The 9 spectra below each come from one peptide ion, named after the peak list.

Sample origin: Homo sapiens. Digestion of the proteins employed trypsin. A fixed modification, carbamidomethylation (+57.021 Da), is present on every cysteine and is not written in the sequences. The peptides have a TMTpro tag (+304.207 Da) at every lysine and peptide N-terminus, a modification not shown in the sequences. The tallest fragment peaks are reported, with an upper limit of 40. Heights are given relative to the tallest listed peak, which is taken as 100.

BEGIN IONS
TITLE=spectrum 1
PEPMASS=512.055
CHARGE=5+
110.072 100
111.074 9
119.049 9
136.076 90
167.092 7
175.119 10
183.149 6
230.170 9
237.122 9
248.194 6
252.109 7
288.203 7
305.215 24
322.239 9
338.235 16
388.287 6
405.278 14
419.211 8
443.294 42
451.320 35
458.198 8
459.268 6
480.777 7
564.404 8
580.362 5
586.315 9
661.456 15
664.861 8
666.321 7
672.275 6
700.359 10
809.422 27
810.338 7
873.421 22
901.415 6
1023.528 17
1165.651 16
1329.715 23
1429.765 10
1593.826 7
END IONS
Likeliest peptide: M[+15.9949]M[+15.9949]NGGHYTYSENRVEK, high, 90%
PTMs: oxidation on M1 and oxidation on M2
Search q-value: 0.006
From protein: Parkinson disease protein 7 (PARK7, Q99497)
Position in protein: 133-148
Assignments:
110.07,Imm-H
111.07,Imm-H isotope
136.08,Imm-Y
252.11,internal GGH
305.22,cleaved tag
451.32,y1
580.36,y2
664.86,y8++
1165.65,y7
1429.77,y9

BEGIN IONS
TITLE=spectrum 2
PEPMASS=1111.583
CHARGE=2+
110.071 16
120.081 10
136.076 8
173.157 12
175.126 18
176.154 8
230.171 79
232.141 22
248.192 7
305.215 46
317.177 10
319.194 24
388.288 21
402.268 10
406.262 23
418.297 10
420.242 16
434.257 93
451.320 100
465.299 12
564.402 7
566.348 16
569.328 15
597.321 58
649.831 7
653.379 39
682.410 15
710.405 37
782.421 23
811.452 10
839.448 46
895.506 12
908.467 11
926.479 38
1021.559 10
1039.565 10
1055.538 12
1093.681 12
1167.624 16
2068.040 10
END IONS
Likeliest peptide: EYLESLQCLESDK, very high, 99%
PTMs: only the fixed ones
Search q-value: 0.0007
Assignments:
136.08,Imm-Y
305.22,cleaved tag
406.26,a1
434.26,b1
451.32,y1
566.35,y2
569.33,a2
597.32,b2
653.38,y3
682.41,a3
710.41,b3
782.42,y4
811.45,a4
839.45,b4
895.51,y5
908.47,b5-H2O
926.48,b5
1021.56,b6-H2O
1039.57,b6
1055.54,y6
1167.62,b7

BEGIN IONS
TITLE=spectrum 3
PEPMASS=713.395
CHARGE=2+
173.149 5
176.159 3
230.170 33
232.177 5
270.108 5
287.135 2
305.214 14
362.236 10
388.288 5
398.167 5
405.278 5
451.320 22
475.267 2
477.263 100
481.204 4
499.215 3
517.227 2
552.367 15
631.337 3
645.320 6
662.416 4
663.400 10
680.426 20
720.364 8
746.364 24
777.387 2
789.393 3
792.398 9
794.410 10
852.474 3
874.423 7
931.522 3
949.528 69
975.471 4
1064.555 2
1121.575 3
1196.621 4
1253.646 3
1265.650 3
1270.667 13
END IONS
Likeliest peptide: GDPGDQTK, very high, 99%
PTMs: only the fixed ones
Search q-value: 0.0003
From protein: Constitutive coactivator of PPAR-gamma-like protein 1 (FAM120A, Q9NZB2)
Position in protein: 495-502
Assignments:
270.11,internal DPG
305.21,cleaved tag
362.24,b1
398.17,internal PGDQ
451.32,y1
475.27,y6++
477.26,b2
499.22,internal PGDQT
552.37,y2
631.34,b4
662.42,y3-H2O
663.40,y3-NH3
680.43,y3
746.36,b5
852.47,y5
874.42,b6
931.52,y6-H2O
949.53,y6
975.47,b7
1064.56,y7

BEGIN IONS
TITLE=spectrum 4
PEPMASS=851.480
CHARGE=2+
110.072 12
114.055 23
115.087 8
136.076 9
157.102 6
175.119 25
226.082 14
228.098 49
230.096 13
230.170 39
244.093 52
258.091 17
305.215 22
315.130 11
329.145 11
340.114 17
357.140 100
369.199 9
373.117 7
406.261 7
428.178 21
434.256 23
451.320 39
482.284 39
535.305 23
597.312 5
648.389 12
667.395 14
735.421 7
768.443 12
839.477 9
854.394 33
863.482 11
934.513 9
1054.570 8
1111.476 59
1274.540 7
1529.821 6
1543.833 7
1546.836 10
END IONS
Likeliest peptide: ETISQATSEK, very high, 99%
PTMs: only the fixed ones
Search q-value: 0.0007
From protein: Centrosomal protein of 97 kDa (CEP97, Q8IW35)
Position in protein: 527-536
Assignments:
305.22,cleaved tag
406.26,a1
434.26,b1
451.32,y1
535.31,b2
648.39,b3
667.40,y3
735.42,b4
768.44,y4
839.48,y5
863.48,b5
934.51,b6
1054.57,y7

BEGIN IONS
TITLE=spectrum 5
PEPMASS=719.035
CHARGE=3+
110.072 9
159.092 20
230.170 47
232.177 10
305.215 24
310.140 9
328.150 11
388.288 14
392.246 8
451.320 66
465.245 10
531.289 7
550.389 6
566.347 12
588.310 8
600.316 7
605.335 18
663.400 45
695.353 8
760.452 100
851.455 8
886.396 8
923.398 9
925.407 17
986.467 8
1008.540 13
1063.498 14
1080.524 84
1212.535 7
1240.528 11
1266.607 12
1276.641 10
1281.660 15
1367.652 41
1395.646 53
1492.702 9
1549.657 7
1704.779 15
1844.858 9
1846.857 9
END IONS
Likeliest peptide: SSSERNDWEPPDK, very high, 99%
PTMs: only the fixed ones
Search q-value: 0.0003
From protein: Sorbin and SH3 domain-containing protein 1 (SORBS1, Q9BX66)
Position in protein: 509-521
Assignments:
159.09,Imm-W
305.22,cleaved tag
310.14,internal PPD
392.25,b1
451.32,y1
566.35,y2
663.40,y3
695.35,b4
760.45,y4
851.46,b5
1063.50,b7-NH3
1080.52,b7
1266.61,b8
1367.65,a9
1395.65,b9
1492.70,b10
1704.78,b12

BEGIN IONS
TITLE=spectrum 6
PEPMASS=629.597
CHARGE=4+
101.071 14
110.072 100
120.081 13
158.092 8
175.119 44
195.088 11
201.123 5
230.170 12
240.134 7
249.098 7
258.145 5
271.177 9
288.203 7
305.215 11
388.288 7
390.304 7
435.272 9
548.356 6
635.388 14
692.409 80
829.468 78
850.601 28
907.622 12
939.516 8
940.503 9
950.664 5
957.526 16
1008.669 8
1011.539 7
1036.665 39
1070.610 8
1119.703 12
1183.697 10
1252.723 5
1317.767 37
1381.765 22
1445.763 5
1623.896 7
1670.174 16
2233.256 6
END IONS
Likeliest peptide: LKGEM[+15.9949]M[+15.9949]DLQHGSLFLR, very high, 99%
PTMs: oxidation on M5 and oxidation on M6
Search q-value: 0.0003
From protein: L-lactate dehydrogenase A chain (LDHA, P00338)
Position in protein: 58-73
Assignments:
101.07,Imm-Q
110.07,Imm-H
120.08,Imm-F
158.09,y1-NH3
175.12,y1
195.09,internal HG
201.12,internal SL
240.13,internal GSL-H2O
258.15,internal GSL
271.18,y2-NH3
288.20,y2
305.22,cleaved tag
390.30,a1
435.27,y3
548.36,y4
635.39,y5
692.41,y6
829.47,y7
850.60,b2
907.62,b3
939.52,y8-H2O
940.50,y8-NH3
957.53,y8
1008.67,a4
1036.67,b4
1070.61,y9
1119.70,b5-CH4SO
1183.70,b5
1381.77,b7-CH4SO
1445.76,b7

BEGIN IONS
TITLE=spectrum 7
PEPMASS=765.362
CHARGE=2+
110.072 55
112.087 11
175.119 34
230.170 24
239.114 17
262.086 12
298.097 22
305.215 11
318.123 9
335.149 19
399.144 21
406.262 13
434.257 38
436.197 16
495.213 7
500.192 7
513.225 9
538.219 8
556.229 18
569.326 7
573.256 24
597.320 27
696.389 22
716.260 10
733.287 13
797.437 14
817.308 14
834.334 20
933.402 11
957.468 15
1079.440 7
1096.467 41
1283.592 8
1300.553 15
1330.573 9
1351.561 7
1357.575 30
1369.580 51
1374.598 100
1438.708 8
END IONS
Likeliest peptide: EYVTCHTCR, very high, 99%
PTMs: only the fixed ones
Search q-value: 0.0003
From protein: Eukaryotic translation initiation factor 2 subunit 2 (EIF2S2, P20042)
Position in protein: 277-285
Assignments:
110.07,Imm-H
112.09,Imm-R-NH3
175.12,y1
239.11,internal HT
262.09,internal TC
298.10,internal CH
305.22,cleaved tag
318.12,y2-NH3
335.15,y2
399.14,internal TCH
406.26,a1
434.26,b1
436.20,y3
500.19,internal TCHT
556.23,y4-NH3
569.33,a2
573.26,y4
597.32,b2
696.39,b3
716.26,y5-NH3
733.29,y5
797.44,b4
817.31,y6-NH3
834.33,y6
933.40,y7
957.47,b5
1079.44,y8-NH3
1096.47,y8

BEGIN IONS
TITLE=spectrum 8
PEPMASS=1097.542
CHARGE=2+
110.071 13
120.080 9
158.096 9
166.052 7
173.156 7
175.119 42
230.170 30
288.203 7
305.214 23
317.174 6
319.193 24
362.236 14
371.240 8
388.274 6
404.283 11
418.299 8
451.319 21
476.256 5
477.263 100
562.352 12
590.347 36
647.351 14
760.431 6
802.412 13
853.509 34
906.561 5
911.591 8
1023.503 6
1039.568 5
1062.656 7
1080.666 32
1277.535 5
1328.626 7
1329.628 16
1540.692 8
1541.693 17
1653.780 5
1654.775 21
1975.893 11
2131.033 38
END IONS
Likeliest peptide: GDLPDCEADQLLQM[+15.9949]IR, high, 90%
PTMs: oxidation on M14
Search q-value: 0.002
From protein: Ataxin-3 (ATXN3, P54252)
Position in protein: 167-182
Assignments:
175.12,y1
288.20,y2
305.21,cleaved tag
362.24,b1
371.24,y3-CH4SO
477.26,b2
562.35,a3
590.35,b3

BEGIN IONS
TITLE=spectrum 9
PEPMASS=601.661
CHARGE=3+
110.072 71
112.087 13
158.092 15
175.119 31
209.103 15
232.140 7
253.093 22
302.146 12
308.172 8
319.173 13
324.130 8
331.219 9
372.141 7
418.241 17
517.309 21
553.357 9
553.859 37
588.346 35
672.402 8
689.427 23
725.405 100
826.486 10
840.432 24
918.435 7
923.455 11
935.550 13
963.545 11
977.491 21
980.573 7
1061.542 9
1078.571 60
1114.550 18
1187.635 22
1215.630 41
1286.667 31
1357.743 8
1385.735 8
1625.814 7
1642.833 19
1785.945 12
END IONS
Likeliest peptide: RVEHHDHAVVSGR, very high, 99%
PTMs: only the fixed ones
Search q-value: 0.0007
From protein: Apoptosis-inducing factor 1, mitochondrial (AIFM1, O95831)
Position in protein: 451-463
Assignments:
110.07,Imm-H
112.09,Imm-R-NH3
158.09,y1-NH3
175.12,y1
209.10,internal HA
232.14,y2
253.09,internal HD
302.15,y3-NH3
308.17,internal HAV
319.17,y3
324.13,internal DHA
418.24,y4
517.31,y5
588.35,y6
672.40,b3-NH3
689.43,b3
725.41,y7
826.49,b4
840.43,y8
935.55,a5
963.55,b5
977.49,y9
1061.54,b6-NH3
1078.57,b6
1114.55,y10
1187.64,a7
1215.63,b7
1286.67,b8
1357.74,a9
1385.74,b9